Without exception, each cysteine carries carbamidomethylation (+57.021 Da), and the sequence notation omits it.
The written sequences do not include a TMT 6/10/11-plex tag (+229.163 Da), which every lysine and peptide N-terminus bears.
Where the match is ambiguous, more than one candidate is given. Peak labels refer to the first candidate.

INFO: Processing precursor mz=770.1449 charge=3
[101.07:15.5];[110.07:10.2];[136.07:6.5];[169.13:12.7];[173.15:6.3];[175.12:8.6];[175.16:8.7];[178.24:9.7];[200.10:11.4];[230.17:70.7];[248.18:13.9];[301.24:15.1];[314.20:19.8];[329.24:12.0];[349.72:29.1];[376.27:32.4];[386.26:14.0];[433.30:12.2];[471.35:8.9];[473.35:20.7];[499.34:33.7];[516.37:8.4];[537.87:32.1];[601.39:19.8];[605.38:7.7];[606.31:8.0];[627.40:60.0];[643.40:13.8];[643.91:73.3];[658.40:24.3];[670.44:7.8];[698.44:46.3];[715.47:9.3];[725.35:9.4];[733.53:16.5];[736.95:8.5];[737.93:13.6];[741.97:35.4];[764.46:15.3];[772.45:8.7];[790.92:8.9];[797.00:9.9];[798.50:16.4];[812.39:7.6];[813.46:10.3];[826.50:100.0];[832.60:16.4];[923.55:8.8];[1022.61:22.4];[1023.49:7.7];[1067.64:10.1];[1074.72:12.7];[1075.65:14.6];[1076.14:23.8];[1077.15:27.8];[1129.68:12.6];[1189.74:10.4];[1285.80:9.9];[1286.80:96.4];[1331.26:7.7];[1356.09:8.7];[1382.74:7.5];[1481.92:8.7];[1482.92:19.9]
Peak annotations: 376.27 = y1 +K, 733.53 = y2 +K, 832.60 = y3 +V, 473.35 = y4²⁺ +I, 1074.72 = y5 +E, 537.87 = y5²⁺, 1189.74 = y6 +D, 1286.80 = y7 +P, 643.91 = y7²⁺, 1482.92 = y9 +PV, 741.97 = y9²⁺, 329.24 = b1 +V, 386.26 = b2 +G, 499.34 = b3 +L, 627.40 = b4 +Q, 698.44 = b5 +A, 826.50 = b6 +Q, 923.55 = b7 +P, 1022.61 = b8 +V, 797.00 = y10-H2O²⁺, 301.24 = a1, 471.35 = a3, 670.44 = a5, 798.50 = a6, 764.46 = p-NH3³⁺, 200.10 = int(QA), 101.07 = imm Q, 230.17 = tag ion
Leading candidate: VGLQAQPVPDEIVKK - 0.99
Formula: C97[13C]12H185N22[15N]3O28
Share of listed intensity explained: 66%
Bonds covered: 14 of 14
Organism: Felis catus
Observed mass: 2307.413 Da
Order taken from the database: none

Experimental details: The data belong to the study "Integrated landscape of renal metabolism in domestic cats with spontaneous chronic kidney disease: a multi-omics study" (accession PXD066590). The specimen is from Felis catus. Recorded for this sample: material: kidney cortex. Proteolysis was carried out with trypsin. The measurements were made on Orbitrap Fusion Lumos.